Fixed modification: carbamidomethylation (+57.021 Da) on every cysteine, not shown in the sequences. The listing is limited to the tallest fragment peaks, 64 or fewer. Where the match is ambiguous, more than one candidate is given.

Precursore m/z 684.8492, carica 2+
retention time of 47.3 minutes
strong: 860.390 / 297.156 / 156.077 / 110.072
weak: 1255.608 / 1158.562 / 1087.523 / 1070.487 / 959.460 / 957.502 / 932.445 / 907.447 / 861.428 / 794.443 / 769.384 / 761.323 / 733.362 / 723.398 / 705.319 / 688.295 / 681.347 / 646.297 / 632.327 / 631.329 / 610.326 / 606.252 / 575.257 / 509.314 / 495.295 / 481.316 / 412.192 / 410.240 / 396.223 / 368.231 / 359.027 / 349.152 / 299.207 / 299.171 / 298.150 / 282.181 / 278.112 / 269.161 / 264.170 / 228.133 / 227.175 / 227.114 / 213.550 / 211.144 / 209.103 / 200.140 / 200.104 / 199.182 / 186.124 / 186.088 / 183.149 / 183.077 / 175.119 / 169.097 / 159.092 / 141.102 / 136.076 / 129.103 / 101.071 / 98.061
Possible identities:
1) IPAQVVDAYNAAH: 0.99
Modifications: none | Precursor error: +0.4 ppm | Intensity explained: 88% | Cleavages seen: 12 of 12 | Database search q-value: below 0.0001 | Precursor neutral mass: 1367.684 Da | Order taken from the database: none
Identified fragments: 101.071 = immonium Q | 110.072 = immonium H | 136.076 = immonium Y | 141.102 = int. PA-CO | 156.077 = y1 | 169.097 = int. PA | 183.149 = a2 | 186.088 = int. NA | 200.104 = int. AQ | 200.140 = int. QV-CO | 209.103 = y2-H2O | 211.144 = b2 | 227.114 = y2 | 228.133 = int. QV | 264.170 = b3-H2O | 278.112 = int. YN | 282.181 = b3 | 297.156 = int. PAQ | 298.150 = y3 | 299.171 = int. AQV | 349.152 = int. AYN | 396.223 = int. PAQV | 410.240 = b4 | 412.192 = y4 | 481.316 = a5 | 495.295 = int. PAQVV | 509.314 = b5 | 575.257 = y5 | 646.297 = y6 | 723.398 = b7 | 761.323 = y7 | 794.443 = b8 | 860.390 = y8 | 957.502 = b9 | 959.460 = y9 | 1070.487 = y10-NH3 | 1087.523 = y10 | 1158.562 = y11 | 1255.608 = y12

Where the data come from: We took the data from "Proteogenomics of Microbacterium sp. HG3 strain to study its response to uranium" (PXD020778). Taxonomy: Microbacterium sp. Experimental condition: strain: HG3. Protease used: trypsin. Instrument: Q Exactive HF.